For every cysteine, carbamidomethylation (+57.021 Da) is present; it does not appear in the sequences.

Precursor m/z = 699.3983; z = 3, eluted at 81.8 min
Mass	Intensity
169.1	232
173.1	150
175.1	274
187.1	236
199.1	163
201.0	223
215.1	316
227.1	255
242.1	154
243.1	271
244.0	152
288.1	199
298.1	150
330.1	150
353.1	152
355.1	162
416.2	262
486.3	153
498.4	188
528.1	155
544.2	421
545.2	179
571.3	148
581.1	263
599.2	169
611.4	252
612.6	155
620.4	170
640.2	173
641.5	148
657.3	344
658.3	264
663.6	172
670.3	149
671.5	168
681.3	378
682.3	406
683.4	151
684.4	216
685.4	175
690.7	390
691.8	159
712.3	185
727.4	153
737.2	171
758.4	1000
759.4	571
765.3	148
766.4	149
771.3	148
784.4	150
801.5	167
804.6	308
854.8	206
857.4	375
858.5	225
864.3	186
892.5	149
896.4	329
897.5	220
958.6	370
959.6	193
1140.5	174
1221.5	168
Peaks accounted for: 175.1 is y1 +R, 173.1 is y3²⁺ +AV, 416.2 is y4 +A, 544.2 is y5 +Q, 758.4 is y7 +TL, 857.4 is y8 +V, 958.6 is y9 +T, 599.2 is b5, 712.3 is b6 +I, 896.4 is b8 +AL, 620.4 is b12²⁺, 670.3 is b13²⁺ +V, 353.1 is b3-H2O, 765.3 is b7-H2O, 766.4 is b7-NH3, 611.4 is b12-H2O²⁺, 571.3 is a5, 657.3 is y6 or y13²⁺, 545.2 is y5 iso1, 759.4 is y7 iso1, 858.5 is y8 iso1, 897.5 is b8 iso1, 959.6 is y9 iso1
ID: (+27.99)-KVDDLIALGGQTVTLQAAVR
ID confidence: 0.55
Competing matches: K(+27.99)VDDLIALGGQTVTLQAAVR (prob. 0.20)

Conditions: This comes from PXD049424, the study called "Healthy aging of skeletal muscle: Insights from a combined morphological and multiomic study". The origin of the sample is Homo sapiens. Sample details: material: skeletal muscle biopsy; clinical group: healthy (no neuromuscular disorder); extract: whole tissue protein lysate, tryptic digest. The peptides come from proteins digested with trypsin. Peptides were fragmented with HCD and the spectra were recorded on Orbitrap Fusion Lumos. Fragment m/z values are accurate only to about 0.5.